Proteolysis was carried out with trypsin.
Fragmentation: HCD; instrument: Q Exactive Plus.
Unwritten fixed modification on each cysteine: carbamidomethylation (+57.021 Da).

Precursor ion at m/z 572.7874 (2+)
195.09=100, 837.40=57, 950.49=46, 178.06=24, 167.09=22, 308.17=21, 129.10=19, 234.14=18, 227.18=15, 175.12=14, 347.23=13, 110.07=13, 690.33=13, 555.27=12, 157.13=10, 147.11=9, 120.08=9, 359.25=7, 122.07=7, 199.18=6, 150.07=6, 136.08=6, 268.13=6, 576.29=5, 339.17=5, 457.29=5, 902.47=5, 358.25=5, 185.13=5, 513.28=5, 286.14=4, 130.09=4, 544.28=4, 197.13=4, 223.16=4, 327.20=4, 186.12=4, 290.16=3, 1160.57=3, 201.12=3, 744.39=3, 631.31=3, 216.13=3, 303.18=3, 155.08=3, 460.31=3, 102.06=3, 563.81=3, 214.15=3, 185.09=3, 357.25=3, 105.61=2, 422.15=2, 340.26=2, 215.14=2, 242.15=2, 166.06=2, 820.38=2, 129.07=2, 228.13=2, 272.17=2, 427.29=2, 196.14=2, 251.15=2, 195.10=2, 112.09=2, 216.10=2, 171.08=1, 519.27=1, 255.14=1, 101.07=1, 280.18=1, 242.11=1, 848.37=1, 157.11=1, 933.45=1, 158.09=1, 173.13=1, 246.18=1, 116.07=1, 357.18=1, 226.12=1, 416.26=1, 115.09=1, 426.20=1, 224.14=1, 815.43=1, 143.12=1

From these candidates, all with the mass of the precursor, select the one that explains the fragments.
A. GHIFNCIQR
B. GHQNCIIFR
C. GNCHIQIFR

GHIFNCIQR, choice A.

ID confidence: near certain
Fragment assignments:
m/z 195.09: b2
m/z 837.40: y6
m/z 950.49: y7
m/z 167.09: a2
m/z 308.17: b3
m/z 175.12: y1
m/z 110.07: immonium H
m/z 690.33: y5
m/z 120.08: immonium F
m/z 576.29: y4
m/z 544.28: y8(2+)
m/z 223.16: int HI-CO
m/z 290.16: b3-H2O
m/z 303.18: y2
m/z 214.15: int IQ-CO
m/z 422.15: int FNC
m/z 242.15: int IQ
m/z 820.38: y6-NH3
m/z 251.15: int HI
m/z 112.09: immonium R-NH3
m/z 101.07: immonium Q
m/z 280.18: a3
m/z 157.11: y1-H2O
m/z 158.09: y1-NH3
m/z 416.26: y3